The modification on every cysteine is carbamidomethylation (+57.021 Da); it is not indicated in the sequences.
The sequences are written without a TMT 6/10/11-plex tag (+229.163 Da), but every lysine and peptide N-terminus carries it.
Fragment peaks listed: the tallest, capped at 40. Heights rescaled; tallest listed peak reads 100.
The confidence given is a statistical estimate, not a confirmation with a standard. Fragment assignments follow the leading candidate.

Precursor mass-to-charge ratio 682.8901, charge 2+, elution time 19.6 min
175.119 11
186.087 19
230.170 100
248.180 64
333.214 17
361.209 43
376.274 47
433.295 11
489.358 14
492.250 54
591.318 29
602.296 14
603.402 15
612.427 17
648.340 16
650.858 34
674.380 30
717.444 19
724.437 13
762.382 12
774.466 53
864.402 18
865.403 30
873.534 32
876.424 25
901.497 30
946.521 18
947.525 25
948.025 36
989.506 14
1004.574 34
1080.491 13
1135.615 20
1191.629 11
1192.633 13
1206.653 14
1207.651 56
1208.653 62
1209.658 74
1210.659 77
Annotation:
| m/z | ion |
|---|---|
| 230.170 | cleaved tag |
| 492.250 | b2 |
| 774.466 | y5 |
| 376.274 | y1 |
| 361.209 | b1 |
| 1004.574 | y7 |
| 873.534 | y6 |
| 674.380 | prec-NH3^2 |
| 591.318 | b3 |
| 876.424 | b6 |
| 717.444 | y4 |
| 333.214 | a1 |
| 648.340 | b4 |
| 603.402 | y3 |
| 989.506 | b7 |
| 489.358 | y2 |
| 762.382 | b5 |
Best hit: MMVGNNLK, firm, 99%
Calculated mass: 1363.7722 Da | Backbone bonds with an ion: 7 of 7 | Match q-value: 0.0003 | Stretches of unproven order: none

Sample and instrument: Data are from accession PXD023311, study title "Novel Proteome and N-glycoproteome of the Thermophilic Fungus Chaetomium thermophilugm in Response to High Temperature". Organism: Thermochaetoides thermophila. Conditions of this sample: strain: CGMCC 3.17990; material: mycelium; medium: CCM medium; time: 3 days growth; temperature: 30, 50 and 55 °C mixed in one TMT set; fraction: 7. Proteolytic enzyme: trypsin. Instrument: Q Exactive Plus (fragmentation by HCD).